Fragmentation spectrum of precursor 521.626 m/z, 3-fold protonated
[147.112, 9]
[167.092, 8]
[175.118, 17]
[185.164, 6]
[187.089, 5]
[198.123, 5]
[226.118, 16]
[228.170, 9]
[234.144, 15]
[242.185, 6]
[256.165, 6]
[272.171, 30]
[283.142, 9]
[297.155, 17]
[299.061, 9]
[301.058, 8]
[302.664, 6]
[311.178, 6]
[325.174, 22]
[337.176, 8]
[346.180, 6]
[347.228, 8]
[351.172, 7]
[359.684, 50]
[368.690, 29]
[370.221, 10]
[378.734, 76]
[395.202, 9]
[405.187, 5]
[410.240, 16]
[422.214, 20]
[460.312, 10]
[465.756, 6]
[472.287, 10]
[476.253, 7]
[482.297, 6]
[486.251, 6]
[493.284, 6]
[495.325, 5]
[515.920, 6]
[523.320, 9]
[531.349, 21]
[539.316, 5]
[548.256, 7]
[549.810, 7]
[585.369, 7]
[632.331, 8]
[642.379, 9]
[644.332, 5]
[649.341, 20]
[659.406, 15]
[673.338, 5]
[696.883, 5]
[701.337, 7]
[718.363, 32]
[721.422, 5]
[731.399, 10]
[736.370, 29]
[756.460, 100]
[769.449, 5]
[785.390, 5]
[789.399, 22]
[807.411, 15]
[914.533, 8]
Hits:
- [Carbamidomethyl]-LNHVQSAPQALLSK, 75%
- LNH[Carbamidomethyl]VQSAPQALLSK, 15%
- other, 10%
The fragments leave the site open.
Observed mass: 1561.856 Da
Peaks accounted for, taking the likeliest candidate:
147.112: y1+
198.123: int. PQ-CO
226.118: int. PQ
234.144: y2+
297.155: int. APQ
325.174: b5++
347.228: y3+
359.684: b6-H2O++
368.690: b6++
370.221: y7-NH3++
378.734: y7++
395.202: b7-H2O++
405.187: b3-NH3+
410.240: int. PQAL
422.214: b3+
460.312: y4+
523.320: int. PQALL
531.349: y5+
642.379: y6-NH3+
649.341: b5+
659.406: y6+
696.883: y13++
718.363: b6-H2O+
736.370: b6+
756.460: y7+
789.399: b7-H2O+
807.411: b7+
914.533: y9+

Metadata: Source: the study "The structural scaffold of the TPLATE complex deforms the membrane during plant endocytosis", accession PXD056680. Sample source (organism): Arabidopsis thaliana. The study determines the structure and flexibility of the plant TPLATE endocytic complex by integrative structural approaches including crosslinking mass spectrometry. The proteins were cleaved with trypsin.